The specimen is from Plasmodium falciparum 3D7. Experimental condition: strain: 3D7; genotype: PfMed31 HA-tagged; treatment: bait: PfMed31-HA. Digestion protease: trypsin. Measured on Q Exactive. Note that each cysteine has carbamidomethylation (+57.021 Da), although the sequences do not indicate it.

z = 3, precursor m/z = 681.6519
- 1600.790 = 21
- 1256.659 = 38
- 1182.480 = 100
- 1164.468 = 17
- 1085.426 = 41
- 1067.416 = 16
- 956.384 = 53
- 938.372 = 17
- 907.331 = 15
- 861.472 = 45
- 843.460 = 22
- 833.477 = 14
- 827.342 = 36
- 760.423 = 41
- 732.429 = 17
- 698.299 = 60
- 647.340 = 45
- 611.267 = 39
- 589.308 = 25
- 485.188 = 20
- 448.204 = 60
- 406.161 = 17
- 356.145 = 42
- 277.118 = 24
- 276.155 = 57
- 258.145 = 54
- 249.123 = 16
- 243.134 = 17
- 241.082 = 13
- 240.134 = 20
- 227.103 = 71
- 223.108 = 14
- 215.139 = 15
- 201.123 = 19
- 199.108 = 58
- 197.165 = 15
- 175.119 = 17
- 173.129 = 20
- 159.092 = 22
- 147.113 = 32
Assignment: KIEFELTPEEESYGDEK
Estimated probability: 0.99
Modified residues: none; Chemical formula: C90H135N19O35; Calculated monoisotopic mass: 2041.9368 Da; Mass error: -1.4 ppm; Intensity explained: 81%; Bonds covered: 11 of 16; From protein: Zinc finger (CCCH type) protein, putative (PF3D7_1315400, A0A5K1K8E3); Organism: Plasmodium falciparum; Stretches of unproven order: K1-E5, G14-D15
Peak labels:
* 147.113 = y1
* 199.108 = internal TP
* 215.139 = internal LT
* 227.103 = internal PE
* 243.134 = internal IE
* 249.123 = internal EF-CO
* 258.145 = y2-H2O
* 276.155 = y2
* 277.118 = internal EF
* 356.145 = internal PEE
* 406.161 = internal EFE
* 448.204 = y4
* 485.188 = internal PEEE
* 611.267 = y5
* 647.340 = b5
* 698.299 = y6
* 732.429 = a6
* 760.423 = b6
* 827.342 = y7
* 833.477 = a7
* 843.460 = b7-H2O
* 861.472 = b7
* 938.372 = y8-H2O
* 956.384 = y8
* 1067.416 = y9-H2O
* 1085.426 = y9
* 1164.468 = y10-H2O
* 1182.480 = y10